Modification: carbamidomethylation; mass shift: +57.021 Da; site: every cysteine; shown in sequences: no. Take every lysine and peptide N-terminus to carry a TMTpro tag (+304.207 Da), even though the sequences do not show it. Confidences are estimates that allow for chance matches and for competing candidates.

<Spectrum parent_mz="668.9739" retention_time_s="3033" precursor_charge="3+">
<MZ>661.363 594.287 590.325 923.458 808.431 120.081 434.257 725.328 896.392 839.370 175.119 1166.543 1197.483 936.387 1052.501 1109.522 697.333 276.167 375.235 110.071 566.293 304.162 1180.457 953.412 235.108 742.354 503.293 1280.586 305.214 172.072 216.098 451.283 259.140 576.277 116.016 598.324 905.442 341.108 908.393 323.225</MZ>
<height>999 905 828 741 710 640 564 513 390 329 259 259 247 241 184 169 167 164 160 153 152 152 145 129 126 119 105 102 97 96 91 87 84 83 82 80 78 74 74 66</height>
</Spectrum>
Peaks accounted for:
- 175.119: y1 +R
- 276.167: y2 +T
- 375.235: y3 +V
- 503.293: y4 +Q
- 590.325: y5 +S
- 661.363: y6 +A
- 808.431: y7 +F
- 923.458: y8 +D
- 1052.501: y9 +E
- 1109.522: y10 +G
- 1166.543: y11 +G
- 1280.586: y12 +N
- 434.257: b1 +E
- 594.287: b2 +C
- 725.328: b3 +M
- 839.370: b4 +N
- 896.392: b5 +G
- 953.412: b6 +G
- 1197.483: b8 +ED
- 259.140: y2-NH3
- 905.442: y8-H2O
- 576.277: b2-H2O
- 936.387: b6-NH3
- 1180.457: b8-NH3
- 566.293: a2
- 697.333: a3
- 172.072: int. NG
- 216.098: int. SQ
- 120.081: immonium F
- 305.214: intact tag
Suggested sequence: ECMNGGEDFASQVTR (secure, 99%)
Molecular formula: C75[13C]7H130N22[15N]2O30S2; Calculated mass: 2003.9002 Da; Error: -0.1 ppm; Share of listed intensity explained: 90%; Taxon: Rattus norvegicus; Order not fixed by the main ion series: none

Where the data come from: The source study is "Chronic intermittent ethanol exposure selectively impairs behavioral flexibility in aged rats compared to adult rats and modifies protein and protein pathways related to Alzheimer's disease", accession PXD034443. The sample is from Rattus norvegicus. Sample conditions: material: hippocampus; time: aged (70 weeks old at start); tmt mix: ethanol gavage and water gavage rats; fraction: 11. Digest: trypsin. Measurements were performed with Q Exactive HF as the instrument.